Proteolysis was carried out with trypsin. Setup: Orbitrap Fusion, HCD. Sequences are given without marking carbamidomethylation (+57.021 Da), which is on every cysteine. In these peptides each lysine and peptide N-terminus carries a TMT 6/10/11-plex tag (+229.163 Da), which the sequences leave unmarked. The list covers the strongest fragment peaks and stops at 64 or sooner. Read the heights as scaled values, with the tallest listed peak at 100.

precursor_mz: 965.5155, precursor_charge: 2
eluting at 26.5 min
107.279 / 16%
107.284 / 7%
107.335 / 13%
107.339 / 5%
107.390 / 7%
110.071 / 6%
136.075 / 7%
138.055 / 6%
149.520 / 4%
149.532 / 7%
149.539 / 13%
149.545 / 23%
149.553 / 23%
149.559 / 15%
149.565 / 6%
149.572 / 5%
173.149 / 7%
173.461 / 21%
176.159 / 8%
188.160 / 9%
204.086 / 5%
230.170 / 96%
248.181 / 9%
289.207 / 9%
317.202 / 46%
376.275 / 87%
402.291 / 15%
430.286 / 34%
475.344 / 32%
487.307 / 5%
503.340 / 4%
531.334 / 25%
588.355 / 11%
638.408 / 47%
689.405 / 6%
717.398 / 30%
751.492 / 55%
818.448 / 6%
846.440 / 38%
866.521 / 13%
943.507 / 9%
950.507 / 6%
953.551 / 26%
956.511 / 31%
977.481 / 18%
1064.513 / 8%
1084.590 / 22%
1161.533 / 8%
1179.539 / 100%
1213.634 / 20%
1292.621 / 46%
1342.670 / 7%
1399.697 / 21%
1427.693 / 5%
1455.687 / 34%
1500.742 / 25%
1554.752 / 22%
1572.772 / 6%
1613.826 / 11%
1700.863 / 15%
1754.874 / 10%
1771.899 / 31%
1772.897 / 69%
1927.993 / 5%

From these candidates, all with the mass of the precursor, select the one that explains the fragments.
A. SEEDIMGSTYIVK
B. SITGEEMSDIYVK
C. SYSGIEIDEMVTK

B; SITGEEMSDIYVK.

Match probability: 0.99
Interpreted peaks: 136.075: imm Y | 230.170: tag ion | 289.207: a1 | 317.202: b1 | 376.275: y1 | 402.291: a2 | 430.286: b2 | 475.344: y2 | 503.340: a3 | 531.334: b3 | 588.355: b4 | 638.408: y3 | 689.405: a5 | 717.398: b5 | 751.492: y4 | 818.448: a6 | 846.440: b6 | 866.521: y5 | 953.551: y6 | 956.511: prec-18^2 | 977.481: b7 | 1064.513: b8 | 1084.590: y7 | 1161.533: b9-18 | 1179.539: b9 | 1213.634: y8 | 1292.621: b10 | 1342.670: y9 | 1399.697: y10 | 1427.693: a11 | 1455.687: b11 | 1500.742: y11 | 1554.752: b12 | 1613.826: y12